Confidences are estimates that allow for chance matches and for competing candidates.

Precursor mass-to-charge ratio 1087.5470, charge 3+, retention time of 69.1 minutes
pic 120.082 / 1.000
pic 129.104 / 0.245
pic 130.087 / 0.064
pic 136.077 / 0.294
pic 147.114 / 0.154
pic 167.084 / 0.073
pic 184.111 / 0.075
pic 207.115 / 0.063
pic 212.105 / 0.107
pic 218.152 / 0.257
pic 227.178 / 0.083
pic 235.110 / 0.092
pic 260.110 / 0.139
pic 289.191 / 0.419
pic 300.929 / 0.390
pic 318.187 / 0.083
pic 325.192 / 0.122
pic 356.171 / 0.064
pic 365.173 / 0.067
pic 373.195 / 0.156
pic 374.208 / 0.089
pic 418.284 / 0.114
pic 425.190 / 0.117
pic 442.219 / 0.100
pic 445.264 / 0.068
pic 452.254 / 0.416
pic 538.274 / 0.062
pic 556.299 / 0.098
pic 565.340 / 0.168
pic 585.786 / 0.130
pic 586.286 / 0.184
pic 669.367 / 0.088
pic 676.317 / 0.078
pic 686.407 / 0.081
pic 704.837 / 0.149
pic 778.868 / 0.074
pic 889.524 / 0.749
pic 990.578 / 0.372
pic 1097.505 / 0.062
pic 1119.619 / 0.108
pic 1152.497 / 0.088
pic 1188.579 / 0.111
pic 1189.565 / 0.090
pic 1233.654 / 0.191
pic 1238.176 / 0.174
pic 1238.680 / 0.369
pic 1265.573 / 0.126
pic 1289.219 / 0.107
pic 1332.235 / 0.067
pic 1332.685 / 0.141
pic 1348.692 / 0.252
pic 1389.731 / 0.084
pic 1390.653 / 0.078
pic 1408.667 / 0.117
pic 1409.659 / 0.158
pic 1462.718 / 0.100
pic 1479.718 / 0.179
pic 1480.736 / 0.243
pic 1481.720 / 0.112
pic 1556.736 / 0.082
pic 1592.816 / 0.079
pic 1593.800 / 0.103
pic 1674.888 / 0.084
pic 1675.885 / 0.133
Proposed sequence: QMISLLDDNSAYGFLLMDNETPNLLYAAK (99%)
PTMs: none | Molecular formula: C145H226N34O47S2 | Error: +12.6 ppm | Matched intensity: 65% | Bonds covered: 17 of 28 | Precursor neutral mass: 3259.619 Da
Interpreted peaks:
120.082  imm. F
129.104  y(1)-H2O
130.087  y(1)-NH3
136.077  imm. Y
147.114  y(1)
184.111  PN-CO internal
207.115  AY-CO internal
212.105  PN internal
218.152  y(2)
227.178  LL internal
235.110  AY internal
260.110  b(2)
289.191  y(3)
318.187  GFL internal
325.192  PNL internal
356.171  b(3)-NH3
373.195  b(3)
442.219  b(4)-H2O
445.264  y(8)^2
452.254  y(4)
565.340  y(5)
669.367  b(6)-NH3
686.407  b(6)
889.524  y(8)
990.578  y(9)
1119.619  y(10)
1188.579  b(11)
1233.654  y(11)
1348.692  y(12)
1390.653  b(13)-H2O
1408.667  b(13)
1409.659  b(13) M+1
1462.718  y(13)-NH3
1479.718  y(13)
1592.816  y(14)

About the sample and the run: Sample details: material: bacterial cells; medium: meat simulation medium; time: exponential growth phase. Proteins were subjected to digestion with trypsin. Fragmentation: HCD; instrument: Q Exactive HF-X.